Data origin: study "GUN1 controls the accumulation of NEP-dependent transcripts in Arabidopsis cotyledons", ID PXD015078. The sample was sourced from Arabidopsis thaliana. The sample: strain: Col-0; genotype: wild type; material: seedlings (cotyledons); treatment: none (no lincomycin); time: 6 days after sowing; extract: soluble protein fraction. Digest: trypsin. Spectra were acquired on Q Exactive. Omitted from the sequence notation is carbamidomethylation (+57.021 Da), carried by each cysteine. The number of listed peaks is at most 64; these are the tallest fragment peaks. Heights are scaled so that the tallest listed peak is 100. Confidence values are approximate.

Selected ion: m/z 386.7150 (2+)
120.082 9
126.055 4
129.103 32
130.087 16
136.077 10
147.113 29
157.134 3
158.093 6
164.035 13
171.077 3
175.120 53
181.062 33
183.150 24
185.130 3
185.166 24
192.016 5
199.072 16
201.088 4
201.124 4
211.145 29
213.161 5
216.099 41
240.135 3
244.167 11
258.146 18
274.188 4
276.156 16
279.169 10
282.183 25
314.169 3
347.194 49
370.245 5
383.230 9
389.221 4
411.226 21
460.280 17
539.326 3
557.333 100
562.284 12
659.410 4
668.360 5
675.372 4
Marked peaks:
147.113: y(1) +K
276.156: y(2) +E
347.194: y(3) +A
460.280: y(4) +L
557.333: y(5) +P
279.169: y(5)++
216.099: b(2) +SQ
129.103: y(1)-H2O
130.087: y(1)-NH3
258.146: y(2)-H2O
539.326: y(5)-H2O
668.360: y(6)-NH3
199.072: b(2)-NH3
157.134: int LA-CO
183.150: int PL-CO
185.130: int LA
201.088: int AE
211.145: int PL
282.183: int PLA
411.226: int PLAE
ID: SQPLAEK
Confidence: confident
Modified residues: none
Precursor mass error: +3.6 ppm
Protein match: Coatomer subunit gamma (At4g34450, Q0WW26)
Organism: Arabidopsis thaliana
Measured neutral mass: 771.415 Da
Order taken from the database: S1-Q2